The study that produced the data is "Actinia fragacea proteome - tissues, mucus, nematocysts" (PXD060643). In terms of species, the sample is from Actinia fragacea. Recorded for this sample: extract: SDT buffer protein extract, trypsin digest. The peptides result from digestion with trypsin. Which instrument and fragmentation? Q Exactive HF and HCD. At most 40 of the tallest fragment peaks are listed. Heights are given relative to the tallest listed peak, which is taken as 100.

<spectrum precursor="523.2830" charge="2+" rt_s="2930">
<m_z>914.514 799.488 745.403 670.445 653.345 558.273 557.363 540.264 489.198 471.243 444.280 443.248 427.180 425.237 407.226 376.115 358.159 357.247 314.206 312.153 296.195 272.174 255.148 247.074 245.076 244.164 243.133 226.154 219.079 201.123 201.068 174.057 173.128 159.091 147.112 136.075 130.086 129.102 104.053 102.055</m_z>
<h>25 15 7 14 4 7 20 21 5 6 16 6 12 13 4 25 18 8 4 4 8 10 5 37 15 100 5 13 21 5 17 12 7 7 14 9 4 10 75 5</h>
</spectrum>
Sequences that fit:
- MDELLSIPK - 0.99
Precursor error: -1.0 ppm
Bond coverage: 8 of 8
Cleavage: one end was not made by the enzyme
Stretches of unproven order: none
Fragment matches:
* 244.164 = y2
* 104.053 = imm(M)
* 247.074 = b2
* 914.514 = y8
* 376.115 = b3
* 219.079 = a2
* 557.363 = y5
* 358.159 = internal DEL
* 444.280 = y4
* 245.076 = internal DE
* 799.488 = y7
* 147.112 = y1
* 670.445 = y6
* 226.154 = y2-H2O
* 129.102 = y1-H2O
* 357.247 = y3
* 296.195 = internal LLS-H2O
* 173.128 = internal LS-CO
* 443.248 = internal ELLS
* 471.243 = internal DELL
* 489.198 = b4
* 243.133 = internal EL
* 102.055 = imm(E)
* 201.123 = internal LS
* 314.206 = internal LLS
* 130.086 = y1-NH3